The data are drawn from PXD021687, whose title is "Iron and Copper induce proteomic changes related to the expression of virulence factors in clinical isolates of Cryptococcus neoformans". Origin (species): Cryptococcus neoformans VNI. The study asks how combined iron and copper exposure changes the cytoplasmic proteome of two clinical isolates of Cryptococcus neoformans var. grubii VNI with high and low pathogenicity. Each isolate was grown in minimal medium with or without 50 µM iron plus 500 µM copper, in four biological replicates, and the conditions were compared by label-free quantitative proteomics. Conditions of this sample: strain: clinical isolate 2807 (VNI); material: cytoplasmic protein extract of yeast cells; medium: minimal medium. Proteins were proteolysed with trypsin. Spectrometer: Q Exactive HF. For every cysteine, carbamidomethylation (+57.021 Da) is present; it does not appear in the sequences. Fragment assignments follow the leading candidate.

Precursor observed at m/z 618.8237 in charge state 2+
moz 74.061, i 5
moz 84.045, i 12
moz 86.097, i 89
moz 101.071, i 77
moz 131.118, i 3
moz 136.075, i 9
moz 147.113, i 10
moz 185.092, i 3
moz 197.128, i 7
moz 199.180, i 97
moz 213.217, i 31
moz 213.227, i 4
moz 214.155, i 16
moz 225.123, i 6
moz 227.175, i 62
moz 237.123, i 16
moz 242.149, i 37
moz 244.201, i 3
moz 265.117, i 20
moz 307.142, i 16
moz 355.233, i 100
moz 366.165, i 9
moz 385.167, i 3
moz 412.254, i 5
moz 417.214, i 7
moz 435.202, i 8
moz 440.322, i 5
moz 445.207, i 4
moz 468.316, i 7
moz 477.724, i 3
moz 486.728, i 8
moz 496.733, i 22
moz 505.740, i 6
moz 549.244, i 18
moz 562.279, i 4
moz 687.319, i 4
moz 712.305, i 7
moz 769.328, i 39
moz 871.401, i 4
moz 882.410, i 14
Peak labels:
m/z 355.233: b3
m/z 199.180: a2
m/z 86.097: immonium L/I
m/z 101.071: immonium Q
m/z 227.175: b2
m/z 769.328: y6
m/z 242.149: internal LQ
m/z 549.244: y4
m/z 307.142: y2
m/z 214.155: internal LQ-28
m/z 882.410: y7
m/z 84.045: immonium Q-17
m/z 147.113: y1
m/z 136.075: immonium Y
m/z 435.202: y3
m/z 712.305: y5
m/z 468.316: b4
m/z 505.740: y8^2+
m/z 412.254: internal LQIG
m/z 440.322: a4
m/z 562.279: y9^2+
m/z 385.167: y6^2+
Peptide: ILQIGYNQCK
Probability: 99%
Modifications: only the fixed ones | Chemical formula: C54H89N15O16S | Theoretical neutral mass: 1235.6332 Da | Precursor error: -0.3 ppm | Explained intensity: 80% | Cleavages seen: 9 of 9 | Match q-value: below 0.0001 | Source protein: RAN protein binding protein (CNAG_03722, J9VGF1) | Residues: 95-104 | Taxon: Cryptococcus neoformans